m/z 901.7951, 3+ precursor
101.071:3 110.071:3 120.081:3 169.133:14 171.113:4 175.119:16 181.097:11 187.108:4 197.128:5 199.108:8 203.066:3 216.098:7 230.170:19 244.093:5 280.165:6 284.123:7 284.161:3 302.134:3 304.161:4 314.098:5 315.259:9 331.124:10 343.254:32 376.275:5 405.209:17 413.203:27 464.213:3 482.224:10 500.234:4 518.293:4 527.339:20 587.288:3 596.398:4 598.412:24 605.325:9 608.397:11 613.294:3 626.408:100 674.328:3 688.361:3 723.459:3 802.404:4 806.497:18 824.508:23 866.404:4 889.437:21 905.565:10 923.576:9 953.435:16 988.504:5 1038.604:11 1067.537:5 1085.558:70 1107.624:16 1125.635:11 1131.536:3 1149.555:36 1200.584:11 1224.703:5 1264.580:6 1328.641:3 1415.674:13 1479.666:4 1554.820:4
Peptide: (tmt)-LPSVPTVDSVSQDPVSNM(ox)SITER
How sure: almost certain, 99%
Other contenders: nothing close
Modifications: a TMT 6/10/11-plex tag on the N-terminus and oxidation on M18 | Formula: C111[13C]4H192N29[15N]O42S | Error: -0.0 ppm | Share of listed intensity explained: 93% | Backbone bonds with an ion: 18 of 22 | Protein: Lipopolysaccharide-responsive and beige-like anchor protein (LRBA, P50851) | Residues: 1777-1799
Marked peaks:
* 175.119 = y1 +R
* 304.161 = y2 +E
* 405.209 = y3 +T
* 518.293 = y4 +I
* 605.325 = y5 +S
* 866.404 = y7 +NM(ox)
* 953.435 = y8 +S
* 1149.555 = y10 +PV
* 1264.580 = y11 +D
* 1479.666 = y13 +SQ
* 343.254 = b1 +(tmt)-L
* 527.339 = b3 +PS
* 626.408 = b4 +V
* 723.459 = b5 +P
* 824.508 = b6 +T
* 923.576 = b7 +V
* 1038.604 = b8 +D
* 1125.635 = b9 +S
* 1224.703 = b10 +V
* 1554.820 = b13 +SQD
* 688.361 = y6-CH4SO
* 802.404 = y7-CH4SO
* 889.437 = y8-CH4SO
* 988.504 = y9-CH4SO
* 1085.558 = y10-CH4SO
* 1131.536 = y10-H2O
* 1200.584 = y11-CH4SO
* 1328.641 = y12-CH4SO
* 1415.674 = y13-CH4SO
* 608.397 = b4-H2O
* 806.497 = b6-H2O
* 905.565 = b7-H2O
* 1107.624 = b9-H2O
* 315.259 = a1
* 598.412 = a4
* 169.133 = int VP-CO
* 171.113 = int PT-CO
* 181.097 = int PT-H2O
* 187.108 = int SV
* 197.128 = int VP
* 199.108 = int PT
* 203.066 = int DS
* 216.098 = int SQ
* 244.093 = int QD
* 284.123 = int VDS-H2O
* 284.161 = int PSV
* 302.134 = int VDS
* 331.124 = int SQD
* 413.203 = int PTVD
* 500.234 = int PTVDS
* 101.071 = imm Q
* 230.170 = tag ion

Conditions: Species sampled: Homo sapiens. Sample conditions: material: esophageal biopsy; multiplexed: Barrett's esophagus, paired adjacent normal and non-Barrett's control biopsies. The digesting enzyme was trypsin. Note that the instrument was Q Exactive HF-X. Note that fragments of known charge are reported as if singly charged.